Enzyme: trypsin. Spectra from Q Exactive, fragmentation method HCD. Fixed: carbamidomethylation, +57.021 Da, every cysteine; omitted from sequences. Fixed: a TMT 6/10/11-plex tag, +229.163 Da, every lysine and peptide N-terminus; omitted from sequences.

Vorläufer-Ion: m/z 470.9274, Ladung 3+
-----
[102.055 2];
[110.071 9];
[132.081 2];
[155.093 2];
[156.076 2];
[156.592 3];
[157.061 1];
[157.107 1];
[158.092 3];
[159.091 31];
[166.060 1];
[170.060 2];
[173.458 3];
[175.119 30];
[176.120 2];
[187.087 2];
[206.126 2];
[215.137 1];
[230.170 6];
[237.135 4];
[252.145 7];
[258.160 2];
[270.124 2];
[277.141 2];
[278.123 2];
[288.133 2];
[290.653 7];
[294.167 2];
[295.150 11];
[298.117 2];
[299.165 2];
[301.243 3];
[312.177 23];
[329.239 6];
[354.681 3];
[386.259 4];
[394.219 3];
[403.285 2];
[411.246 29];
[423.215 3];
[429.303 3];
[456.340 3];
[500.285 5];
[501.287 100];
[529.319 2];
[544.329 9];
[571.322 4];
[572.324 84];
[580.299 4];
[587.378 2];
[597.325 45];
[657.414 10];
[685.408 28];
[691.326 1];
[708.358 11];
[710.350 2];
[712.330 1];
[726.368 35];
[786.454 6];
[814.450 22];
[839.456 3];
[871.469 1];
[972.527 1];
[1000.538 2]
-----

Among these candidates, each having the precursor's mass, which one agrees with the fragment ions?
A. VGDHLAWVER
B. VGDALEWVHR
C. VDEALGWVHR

It's B: VGDALEWVHR.

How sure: 0.99
Annotation: y(1) +R (175.119); y(2) +H (312.177); y(2)++ (156.592); y(3) +V (411.246); y(3)++ (206.126); y(4) +W (597.325); y(4)++ (299.165); y(5) +E (726.368); y(6) +L (839.456); b(1) +V (329.239); b(2) +G (386.259); b(3) +D (501.287); b(4) +A (572.324); b(5) +L (685.408); b(6) +E (814.450); b(7) +W (1000.538); y(1)-H2O (157.107); y(1)-NH3 (158.092); y(2)-H2O (294.167); y(2)-NH3 (295.150); y(3)-NH3 (394.219); y(4)-NH3 (580.299); y(4)-NH3++ (290.653); y(5)-H2O (708.358); y(5)-H2O++ (354.681); a(1) (301.243); a(4) (544.329); a(5) (657.414); a(6) (786.454); internal VH (237.135); internal WVH (423.215); imm(E) (102.055); imm(H) (110.071); imm(W) (159.091); tag ion (230.170)